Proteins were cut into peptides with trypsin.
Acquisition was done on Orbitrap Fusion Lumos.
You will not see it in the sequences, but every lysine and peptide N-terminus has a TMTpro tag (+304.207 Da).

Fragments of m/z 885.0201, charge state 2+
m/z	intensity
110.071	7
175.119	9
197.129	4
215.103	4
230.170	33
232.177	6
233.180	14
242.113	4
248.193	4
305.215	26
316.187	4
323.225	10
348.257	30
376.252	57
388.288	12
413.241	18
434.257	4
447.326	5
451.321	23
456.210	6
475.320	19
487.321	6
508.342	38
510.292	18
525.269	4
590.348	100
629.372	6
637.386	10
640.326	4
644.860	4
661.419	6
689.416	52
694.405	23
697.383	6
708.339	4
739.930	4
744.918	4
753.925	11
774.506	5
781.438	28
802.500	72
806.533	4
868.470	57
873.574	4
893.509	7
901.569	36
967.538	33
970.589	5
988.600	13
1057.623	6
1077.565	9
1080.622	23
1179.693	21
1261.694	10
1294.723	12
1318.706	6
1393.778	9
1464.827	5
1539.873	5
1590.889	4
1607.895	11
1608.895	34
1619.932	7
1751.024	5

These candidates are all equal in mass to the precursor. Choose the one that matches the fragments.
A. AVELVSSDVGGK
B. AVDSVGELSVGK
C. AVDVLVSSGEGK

C, sequence AVDVLVSSGEGK. Series b and y, matched ions: 9 for A, 11 for B and 19 for C.

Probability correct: 0.99
Ions assigned: 215.10 VD internal; 305.22 whole tag; 348.26 a(1); 376.25 b(1); 447.33 a(2); 451.32 y(1); 475.32 b(2); 508.34 y(2); 590.35 b(3); 637.39 y(3); 661.42 a(4); 689.42 b(4); 694.41 y(4); 774.51 a(5); 781.44 y(5); 802.50 b(5); 868.47 y(6); 873.57 a(6); 901.57 b(6); 967.54 y(7); 970.59 b(7)-H2O; 988.60 b(7); 1057.62 b(8)-H2O; 1080.62 y(8); 1179.69 y(9); 1261.69 b(10); 1294.72 y(10); 1393.78 y(11)